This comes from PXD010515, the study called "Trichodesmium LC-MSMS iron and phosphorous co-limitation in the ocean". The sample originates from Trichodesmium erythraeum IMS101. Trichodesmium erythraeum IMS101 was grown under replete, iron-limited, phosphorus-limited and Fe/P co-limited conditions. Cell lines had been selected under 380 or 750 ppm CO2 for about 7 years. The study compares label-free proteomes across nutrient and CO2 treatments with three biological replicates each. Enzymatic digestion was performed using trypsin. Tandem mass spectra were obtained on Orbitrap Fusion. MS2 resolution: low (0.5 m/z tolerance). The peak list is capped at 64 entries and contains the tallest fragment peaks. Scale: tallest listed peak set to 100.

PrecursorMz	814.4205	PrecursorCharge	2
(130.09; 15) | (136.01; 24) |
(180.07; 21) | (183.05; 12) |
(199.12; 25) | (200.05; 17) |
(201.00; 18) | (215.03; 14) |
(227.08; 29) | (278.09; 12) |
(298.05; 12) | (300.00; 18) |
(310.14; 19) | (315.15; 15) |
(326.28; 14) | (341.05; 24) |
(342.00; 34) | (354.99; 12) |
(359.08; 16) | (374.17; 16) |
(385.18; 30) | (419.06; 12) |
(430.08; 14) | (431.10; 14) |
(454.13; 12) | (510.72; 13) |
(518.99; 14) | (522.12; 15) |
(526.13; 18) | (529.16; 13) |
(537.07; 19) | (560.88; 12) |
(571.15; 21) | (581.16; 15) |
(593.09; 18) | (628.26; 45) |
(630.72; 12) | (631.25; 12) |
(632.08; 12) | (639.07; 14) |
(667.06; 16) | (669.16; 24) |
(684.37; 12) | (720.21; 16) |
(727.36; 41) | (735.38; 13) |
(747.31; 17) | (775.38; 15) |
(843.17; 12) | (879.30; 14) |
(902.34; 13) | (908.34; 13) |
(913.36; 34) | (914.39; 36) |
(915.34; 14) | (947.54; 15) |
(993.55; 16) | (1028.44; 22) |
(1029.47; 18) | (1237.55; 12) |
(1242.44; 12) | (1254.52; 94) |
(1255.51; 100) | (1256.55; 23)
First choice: ILM(+15.99)PEDWVGWPLR
Match confidence: firm, 99%
Other possibilities: none found
Mass error: +2.2 ppm | Share of listed intensity explained: 30% | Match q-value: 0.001 | Protein match: NAD(P)H-quinone oxidoreductase subunit J (ndhJ, Q10YT5) | Residues: 140-152 | Measured neutral mass: 1626.826 Da | Order taken from the database: P4-E5, P11-R13
Fragment annotation: y3 (385.18); y4 (571.15); y5 (628.26); y6 (727.36); y7 (913.36); y8 (1028.44); y10 (1254.52); b2 (227.08); b3 (374.17); y10-NH3 (1237.55); a2 (199.12); y8 M+1 (1029.47)